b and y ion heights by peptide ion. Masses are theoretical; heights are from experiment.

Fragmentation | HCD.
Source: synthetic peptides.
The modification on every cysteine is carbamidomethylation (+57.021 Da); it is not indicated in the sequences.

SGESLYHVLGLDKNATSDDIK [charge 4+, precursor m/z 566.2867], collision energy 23
145.061   28 "b(2)+"
147.113   5 "y(1)+"
260.197   23 "y(2)+"
274.103   18 "b(3)+"
361.135   5 "b(4)+"
437.209   3 "b(8)++"
493.751   3 "b(9)++"
542.621   8 "y(15)+++"
553.770   3 "y(10)++"
577.283   3 "y(5)+"
596.976   31 "y(16)+++"
634.670   21 "y(17)+++"
638.823   23 "y(12)++"
663.681   100 "y(18)+++"
668.317   5 "b(19)+++"
678.330   5 "y(6)+"
695.365   13 "y(13)++"
706.695   56 "y(19)+++"
725.702   44 "y(20)+++"
744.899   8 "y(14)++"
813.428   3 "y(15)++"

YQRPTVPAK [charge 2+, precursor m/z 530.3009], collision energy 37
147.113   51 "y(1)+"
218.150   27 "y(2)+"
292.129   5 "b(2)+"
315.203   73 "y(3)+"
323.669   4 "b(5)++"
373.203   5 "b(6)++"
414.271   2 "y(4)+"
421.730   4 "b(7)++"
448.230   23 "b(3)+"
448.769   2 "y(8)++"
545.283   1 "b(4)+"
612.372   4 "y(6)+"
646.331   29 "b(5)+"
745.399   100 "b(6)+"
768.473   5 "y(7)+"
842.452   2 "b(7)+"
896.531   4 "y(8)+"
913.489   23 "b(8)+"

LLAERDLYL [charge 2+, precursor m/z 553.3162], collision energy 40
132.102   11 "y(1)+"
227.175   14 "b(2)+"
295.165   8 "y(2)+"
583.356   2 "b(5)+"
679.377   8 "y(5)+"
698.383   44 "b(6)+"
808.420   9 "y(6)+"
811.467   15 "b(7)+"
879.457   100 "y(7)+"
974.531   7 "b(8)+"
992.541   26 "y(8)+"

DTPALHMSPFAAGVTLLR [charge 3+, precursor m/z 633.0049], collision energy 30
175.119   10 "y(1)+"
217.082   17 "b(2)+"
288.203   7 "y(2)+"
401.287   13 "y(3)+"
475.724   8 "b(9)++"
498.256   3 "b(5)+"
502.335   60 "y(4)+"
522.814   3 "y(10)++"
549.258   7 "b(10)++"
584.776   12 "b(11)++"
601.403   20 "y(5)+"
620.295   4 "b(12)++"
635.315   6 "b(6)+"
648.806   3 "b(13)++"
658.425   100 "y(6)+"
700.379   6 "y(13)++"
729.462   54 "y(7)+"
756.921   2 "y(14)++"
766.355   5 "b(7)+"
800.499   34 "y(8)+"
840.966   24 "y(16)++"
853.387   16 "b(8)+"
947.567   9 "y(9)+"
1044.620   12 "y(10)+"
1097.508   9 "b(10)+"
1131.652   9 "y(11)+"
1168.546   6 "b(11)+"
1262.693   5 "y(12)+"
1296.604   5 "b(13)+"

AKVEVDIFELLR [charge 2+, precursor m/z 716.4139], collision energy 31
175.119   13 "y(1)+"
200.139   93 "b(2)+"
288.203   5 "y(2)+"
299.208   43 "b(3)+"
401.287   11 "y(3)+"
428.250   19 "b(4)+"
527.319   14 "b(5)+"
530.330   9 "y(4)+"
642.346   9 "b(6)+"
677.398   28 "y(5)+"
680.895   23 "y(11)++"
755.430   4 "b(7)+"
790.482   33 "y(6)+"
902.498   1 "b(8)+"
905.509   66 "y(7)+"
1004.578   53 "y(8)+"
1031.541   2 "b(9)+"
1133.620   90 "y(9)+"
1144.625   1 "b(10)+"
1232.688   100 "y(10)+"

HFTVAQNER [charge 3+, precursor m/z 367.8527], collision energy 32
175.119   41 "y(1)+"
285.135   100 "b(2)+"
304.162   15 "y(2)+"
386.182   44 "b(3)+"
409.212   1 "y(7)++"
418.204   54 "y(3)+"
485.251   25 "b(4)+"
546.263   30 "y(4)+"
556.288   9 "b(5)+"
617.300   16 "y(5)+"

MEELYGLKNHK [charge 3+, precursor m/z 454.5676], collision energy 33
147.113   55 "y(1)+"
261.090   46 "b(2)+"
284.172   32 "y(2)+"
320.200   4 "y(5)++"
348.711   13 "y(6)++"
390.133   17 "b(3)+"
398.215   43 "y(3)+"
430.243   64 "y(7)++"
486.785   41 "y(8)++"
503.217   3 "b(4)+"
526.310   39 "y(4)+"
551.306   45 "y(9)++"
615.828   52 "y(10)++"
639.394   16 "y(5)+"
696.415   100 "y(6)+"
859.478   76 "y(7)+"
972.562   20 "y(8)+"
1078.524   3 "b(9)+"

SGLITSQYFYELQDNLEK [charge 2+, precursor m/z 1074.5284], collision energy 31
145.061   2 "b(2)+"
147.113   5 "y(1)+"
258.145   100 "b(3)+"
276.155   8 "y(2)+"
371.229   19 "b(4)+"
389.239   7 "y(3)+"
472.277   18 "b(5)+"
503.282   21 "y(4)+"
559.309   5 "b(6)+"
618.309   25 "y(5)+"
687.367   5 "b(7)+"
731.348   2 "y(11)++"
746.368   22 "y(6)+"
850.430   9 "b(8)+"
859.452   27 "y(7)+"
988.495   24 "y(8)+"
997.499   3 "b(9)+"
1151.558   32 "y(9)+"
1160.562   2 "b(10)+"
1289.605   1 "b(11)+"
1298.626   31 "y(10)+"
1461.690   21 "y(11)+"
1589.748   4 "y(12)+"
1676.780   6 "y(13)+"
1777.828   5 "y(14)+"

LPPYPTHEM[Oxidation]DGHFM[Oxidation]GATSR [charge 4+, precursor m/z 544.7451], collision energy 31
175.119   6 "y(1)+"
211.144   32 "b(2)+"
262.151   1 "y(2)+"
363.199   5 "y(3)+"
393.184   11 "y(7)++"
434.236   2 "y(4)+"
461.714   1 "y(8)++"
490.224   33 "y(9)++"
491.257   31 "y(5)+"
503.207   14 "y(13)+++"
536.889   9 "y(14)+++"
547.738   4 "y(10)++"
569.240   100 "y(15)+++"
621.255   5 "y(11)++"
623.595   28 "y(16)+++"
638.293   17 "y(6)+"
655.945   58 "y(17)+++"
667.954   4 "b(18)+++"
685.777   11 "y(12)++"
688.296   14 "y(18)+++"
754.306   15 "y(13)++"
785.361   14 "y(7)+"
804.830   10 "y(14)++"
853.357   60 "y(15)++"
934.888   4 "y(16)++"
979.441   2 "y(9)+"
1094.468   1 "y(10)+"
1241.504   1 "y(11)+"

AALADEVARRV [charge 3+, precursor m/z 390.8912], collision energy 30
118.086   1 "y(1)+"
143.081   14 "b(2)+"
251.166   1 "y(4)++"
256.166   2 "b(3)+"
274.187   2 "y(2)+"
300.701   8 "y(5)++"
365.222   27 "y(6)++"
422.735   19 "y(7)++"
458.254   83 "y(8)++"
514.796   100 "y(9)++"
550.315   33 "y(10)++"

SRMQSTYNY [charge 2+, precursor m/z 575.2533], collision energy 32
182.081   57 "y(1)+"
244.140   10 "b(2)+"
252.123   2 "b(4)++"
296.124   33 "y(2)+"
346.163   2 "b(6)++"
375.181   9 "b(3)+"
459.187   2 "y(3)+"
503.239   44 "b(4)+"
590.271   28 "b(5)+"
691.319   100 "b(6)+"
854.383   91 "b(7)+"
968.425   75 "b(8)+"

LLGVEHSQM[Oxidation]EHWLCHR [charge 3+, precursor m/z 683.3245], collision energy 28
175.119   18 "y(1)+"
227.175   26 "b(2)+"
284.197   21 "b(3)+"
312.178   2 "y(2)+"
383.265   3 "b(4)+"
386.190   3 "y(5)++"
454.719   10 "y(6)++"
472.209   12 "y(3)+"
585.293   20 "y(4)+"
639.301   10 "b(11)++"
649.367   3 "b(6)+"
700.303   17 "y(10)++"
732.340   3 "b(12)++"
768.833   32 "y(11)++"
771.372   22 "y(5)+"
833.354   39 "y(12)++"
908.431   9 "y(6)+"
911.399   100 "y(14)++"
937.427   2 "b(15)++"
967.941   17 "y(15)++"
1140.535   3 "b(10)+"

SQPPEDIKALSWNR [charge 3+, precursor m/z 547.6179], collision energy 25
216.098   22 "b(2)+"
494.290   3 "y(8)++"
562.273   2 "y(4)+"
664.852   7 "y(11)++"
713.378   100 "y(12)++"
746.394   2 "y(6)+"

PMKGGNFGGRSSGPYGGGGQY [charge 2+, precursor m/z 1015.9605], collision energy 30
229.101   25 "b(2)+"
310.140   5 "y(2)+"
357.195   24 "b(3)+"
414.217   12 "b(4)+"
424.183   3 "y(4)+"
471.238   6 "b(5)+"
481.204   4 "y(5)+"
538.226   16 "y(6)+"
585.281   13 "b(6)+"
617.293   6 "b(13)++"
701.289   2 "y(7)+"
732.350   12 "b(7)+"
747.351   16 "b(15)++"
775.862   12 "b(16)++"
789.371   6 "b(8)+"
798.342   13 "y(8)+"
804.373   15 "b(17)++"
832.884   19 "b(18)++"
837.866   4 "y(18)++"
855.363   12 "y(9)+"
861.394   21 "b(19)++"
901.914   100 "y(19)++"
925.424   71 "b(20)++"
967.434   31 "y(20)++"
1002.494   9 "b(10)+"
1029.427   4 "y(11)+"
1176.558   9 "b(12)+"
1185.528   3 "y(12)+"
1233.579   12 "b(13)+"
1242.550   9 "y(13)+"
1299.571   26 "y(14)+"
1446.640   14 "y(15)+"
1493.695   13 "b(15)+"
1550.717   5 "b(16)+"
1560.683   7 "y(16)+"
1617.704   8 "y(17)+"
1674.725   32 "y(18)+"
1802.820   6 "y(19)+"